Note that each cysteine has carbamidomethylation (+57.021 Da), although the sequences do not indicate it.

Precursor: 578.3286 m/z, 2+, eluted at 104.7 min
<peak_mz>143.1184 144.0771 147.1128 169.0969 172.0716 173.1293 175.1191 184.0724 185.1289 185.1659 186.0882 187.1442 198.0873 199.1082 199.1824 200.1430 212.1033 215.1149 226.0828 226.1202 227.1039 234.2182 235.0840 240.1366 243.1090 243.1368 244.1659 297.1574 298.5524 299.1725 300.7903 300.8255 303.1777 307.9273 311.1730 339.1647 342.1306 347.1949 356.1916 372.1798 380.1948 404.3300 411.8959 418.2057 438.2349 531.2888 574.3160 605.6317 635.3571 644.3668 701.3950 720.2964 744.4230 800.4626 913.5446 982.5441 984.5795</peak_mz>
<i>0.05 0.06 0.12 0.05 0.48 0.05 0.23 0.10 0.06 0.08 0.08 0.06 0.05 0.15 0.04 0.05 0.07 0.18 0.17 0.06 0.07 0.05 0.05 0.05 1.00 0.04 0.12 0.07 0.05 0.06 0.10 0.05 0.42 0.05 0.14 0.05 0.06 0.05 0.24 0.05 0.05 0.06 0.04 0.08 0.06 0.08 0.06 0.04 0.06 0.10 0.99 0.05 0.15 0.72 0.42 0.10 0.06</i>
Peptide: NGALVGLLDGAR, secure
Modified residues: none; Formula: C49H86N16O16; Theoretical neutral mass: 1154.6408 Da; Error: +1.6 ppm; Backbone bonds with an ion: 9 of 11; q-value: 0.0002; Protein: ATP-binding cassette sub-family C member 6 (Abcc6, O88269); Measured neutral mass: 1154.643 Da; Order taken from the database: N1-G2, G10-A11
Peak assignments:
- a2, 144.08
- b2, 172.07
- y1, 175.12
- AL internal, 185.13
- a3, 215.11
- b3-NH3, 226.08
- b3, 243.11
- y3, 303.18
- b4-NH3, 339.16
- b4, 356.19
- y4, 418.21
- b5-NH3, 438.23
- y5, 531.29
- y6, 644.37
- y7, 701.40
- y8, 800.46
- y9, 913.54
- y10, 984.58
Another precursor seems to contribute: QGLLGINIAEK/2 at m/z 578.34, with y1 147.11, b2 186.09, b3 299.17, y3 347.19, y5 574.32, y7 744.42

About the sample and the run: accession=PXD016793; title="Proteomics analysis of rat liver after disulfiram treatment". This one is from Rattus norvegicus. Recorded for this sample: strain: Sprague-Dawley; material: liver; treatment: none (standard diet alone); dose: 0 mg/kg body weight; medium: standard diet; time: 12 weeks. For digestion, trypsin was used. MS2 spectra: HCD, acquired on Q Exactive.